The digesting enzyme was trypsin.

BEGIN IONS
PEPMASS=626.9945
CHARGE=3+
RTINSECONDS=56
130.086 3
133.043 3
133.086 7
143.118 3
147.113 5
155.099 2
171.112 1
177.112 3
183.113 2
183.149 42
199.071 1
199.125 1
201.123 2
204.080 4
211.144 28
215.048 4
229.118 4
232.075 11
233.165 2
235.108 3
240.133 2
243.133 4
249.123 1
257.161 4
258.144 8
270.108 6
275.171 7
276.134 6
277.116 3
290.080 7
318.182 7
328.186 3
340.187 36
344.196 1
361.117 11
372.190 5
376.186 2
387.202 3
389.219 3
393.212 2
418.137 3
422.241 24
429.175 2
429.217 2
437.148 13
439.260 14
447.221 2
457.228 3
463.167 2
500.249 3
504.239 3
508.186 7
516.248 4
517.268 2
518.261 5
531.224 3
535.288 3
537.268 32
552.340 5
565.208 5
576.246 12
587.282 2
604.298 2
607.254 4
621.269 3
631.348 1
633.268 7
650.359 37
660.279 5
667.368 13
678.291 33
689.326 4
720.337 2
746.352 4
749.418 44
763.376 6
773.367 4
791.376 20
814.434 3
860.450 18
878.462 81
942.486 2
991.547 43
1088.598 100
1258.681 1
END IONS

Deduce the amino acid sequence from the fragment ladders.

For the precursor at m/z 626.9945 in charge state 3+, the neutral mass is 1877.962 Da.

Starting from water plus a proton (19.018), the y series reads from the C-terminus:
y1 147.113: +128.095 = K
y2 275.171: +128.058 = Q
y3 422.241: +147.070 = F
y4 537.268: +115.027 = D
y6 749.418: +212.150 = tentatively L/I + V, order unknown
y7 878.462: +129.044 = E
y8 991.547: +113.085 = L/I
y9 1088.598: +97.051 = P
From the final y ion to the full peptide (MH+): 790.37 = a gap that this step does not resolve

Here is the b series, read from the N-terminus and starting from a proton (1.007):
b2 232.075: +231.068 = tentatively A + C(+57.02), order unknown
b3 361.117: +129.042 = E
b4 508.186: +147.069 = F
b5 621.269: +113.083 = L/I
b6 678.291: +57.022 = G
b7 791.376: +113.085 = L/I

Sequence with mass gaps: [231.068]EFLGLPLE[212.150]DFQK. Mass does not tell L from I, so L stands for either.

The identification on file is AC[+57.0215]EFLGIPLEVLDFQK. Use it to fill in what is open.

AC[+57.0215] accounts for the 231.068 gap (calc. 231.068).
VL accounts for the 212.150 gap (calc. 212.152).
The whole peptide comes to 1877.960 Da, against 1877.962 measured.

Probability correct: 0.99
Peak labels:
147.113: y(1)
275.171: y(2)
422.241: y(3)
537.268: y(4)
749.418: y(6)
878.462: y(7)
991.547: y(8)
1088.598: y(9)
232.075: b(2)
361.117: b(3)
508.186: b(4)
621.269: b(5)
678.291: b(6)
791.376: b(7)
130.086: y(1)-NH3
257.161: y(2)-H2O
258.144: y(2)-NH3
860.450: y(7)-H2O
660.279: b(6)-H2O
773.367: b(7)-H2O
204.080: a(2)
763.376: a(7)
143.118: internal LG-CO
171.112: internal LG
183.149: internal IP-CO
201.123: internal EV-CO
211.144: internal IP
229.118: internal EV
243.133: internal LE
249.123: internal EF-CO
276.134: internal FQ
277.116: internal EF
290.080: internal C[+57.0215]E
318.182: internal FLG
328.186: internal VLD
340.187: internal PLE
376.186: internal LDF
437.148: internal C[+57.0215]EF
439.260: internal PLEV
447.221: internal EFLG
457.228: internal EVLD
504.239: internal LDFQ
552.340: internal PLEVL
667.368: internal PLEVLD
133.043: imm C(cam)